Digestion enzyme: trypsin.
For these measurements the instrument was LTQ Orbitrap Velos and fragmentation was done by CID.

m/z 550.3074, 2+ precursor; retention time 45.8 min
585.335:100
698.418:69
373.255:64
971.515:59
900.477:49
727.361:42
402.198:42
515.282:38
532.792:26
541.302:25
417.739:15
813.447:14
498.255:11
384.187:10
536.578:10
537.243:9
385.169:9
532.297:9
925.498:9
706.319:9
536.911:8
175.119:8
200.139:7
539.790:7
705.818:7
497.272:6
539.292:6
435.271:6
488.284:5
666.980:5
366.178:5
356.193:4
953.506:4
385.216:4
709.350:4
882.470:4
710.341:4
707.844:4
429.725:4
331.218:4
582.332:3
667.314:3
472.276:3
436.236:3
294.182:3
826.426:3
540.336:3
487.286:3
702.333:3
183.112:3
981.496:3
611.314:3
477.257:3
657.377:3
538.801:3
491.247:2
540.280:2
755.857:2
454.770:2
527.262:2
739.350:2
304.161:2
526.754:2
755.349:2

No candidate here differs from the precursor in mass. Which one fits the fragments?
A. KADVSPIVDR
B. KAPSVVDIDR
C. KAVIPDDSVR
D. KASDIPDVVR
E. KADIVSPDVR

Pick D, KASDIPDVVR.

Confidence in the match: near certain
Interpreted peaks: 585.335 y5, 698.418 y6, 373.255 y3, 971.515 y9, 900.477 y8, 727.361 b7, 402.198 b4, 515.282 b5, 541.302 prec-H2O²⁺, 813.447 y7, 498.255 b5-NH3, 384.187 b4-H2O, 385.169 b4-NH3, 925.498 b9, 175.119 y1, 200.139 b2, 497.272 b5-H2O, 488.284 y4, 953.506 y9-H2O, 709.350 b7-H2O, 882.470 y8-H2O, 710.341 b7-NH3, 826.426 b8, 487.286 a5, 183.112 b2-NH3, 477.257 y9-H2O²⁺